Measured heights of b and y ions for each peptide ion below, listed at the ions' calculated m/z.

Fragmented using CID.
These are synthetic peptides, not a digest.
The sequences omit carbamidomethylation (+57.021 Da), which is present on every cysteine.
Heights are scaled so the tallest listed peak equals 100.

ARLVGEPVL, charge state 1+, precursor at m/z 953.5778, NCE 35
328.223 ... 4 <y3>
341.230 ... 2 <b3>
440.298 ... 2 <b4>
497.319 ... 13 <b5>
514.287 ... 1 <y5>
613.356 ... 1 <y6>
626.362 ... 100 <b6>
723.415 ... 3 <b7>
726.440 ... 2 <y7>
822.483 ... 10 <b8>
882.541 ... 2 <y8>

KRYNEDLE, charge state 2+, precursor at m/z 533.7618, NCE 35
261.145 ... 32 <y2>
285.203 ... 5 <b2>
346.180 ... 5 <b5^2>
376.171 ... 2 <y3>
403.693 ... 52 <b6^2>
448.267 ... 1 <b3>
460.235 ... 100 <b7^2>
469.714 ... 9 <y7^2>
505.214 ... 3 <y4>
562.310 ... 5 <b4>
691.352 ... 17 <b5>
782.320 ... 2 <y6>
806.379 ... 61 <b6>
919.463 ... 16 <b7>
938.421 ... 4 <y7>

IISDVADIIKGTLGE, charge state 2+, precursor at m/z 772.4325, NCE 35
227.175 ... 2 <b2>
314.207 ... 2 <b3>
318.166 ... 13 <y3>
415.753 ... 13 <y8^2>
419.214 ... 2 <y4>
429.234 ... 5 <b4>
476.235 ... 33 <y5>
528.303 ... 16 <b5>
599.340 ... 16 <b6>
604.330 ... 100 <y6>
613.853 ... 13 <b12^2>
659.348 ... 8 <y13^2>
670.395 ... 22 <b13^2>
698.906 ... 26 <b14^2>
714.367 ... 35 <b7>
715.891 ... 8 <y14^2>
717.414 ... 76 <y7>
827.451 ... 64 <b8>
830.498 ... 22 <y8>
940.535 ... 73 <b9>
945.525 ... 51 <y9>
1016.562 ... 76 <y10>
1068.630 ... 40 <b10>
1115.631 ... 9 <y11>
1125.651 ... 5 <b11>
1226.699 ... 37 <b12>
1230.658 ... 6 <y12>
1317.690 ... 36 <y13>
1339.783 ... 18 <b13>
1396.805 ... 4 <b14>

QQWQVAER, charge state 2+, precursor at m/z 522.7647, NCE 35
175.119 ... 12 <y1>
257.124 ... 6 <b2>
304.162 ... 24 <y2>
375.199 ... 100 <y3>
394.706 ... 29 <y6^2>
443.204 ... 12 <b3>
474.267 ... 76 <y4>
602.326 ... 29 <y5>
788.405 ... 29 <y6>

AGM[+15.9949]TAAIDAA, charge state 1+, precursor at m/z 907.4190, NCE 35
448.186 ... 5 <b5>
460.240 ... 1 <y5>
519.223 ... 19 <b6>
531.277 ... 2 <y6>
632.307 ... 54 <b7>
747.334 ... 42 <b8>
818.371 ... 100 <b9>

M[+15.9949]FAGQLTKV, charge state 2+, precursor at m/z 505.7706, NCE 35
230.660 ... 10 <y4^2>
246.181 ... 40 <y2>
295.111 ... 52 <b2>
347.229 ... 37 <y3>
358.719 ... 6 <y7^2>
366.148 ... 56 <b3>
423.170 ... 8 <b4>
432.253 ... 12 <y8^2>
447.231 ... 88 <b8^2>
460.313 ... 33 <y4>
551.228 ... 17 <b5>
588.372 ... 8 <y5>
645.393 ... 85 <y6>
664.312 ... 37 <b6>
716.430 ... 100 <y7>
765.360 ... 90 <b7>
863.499 ... 8 <y8>
893.455 ... 12 <b8>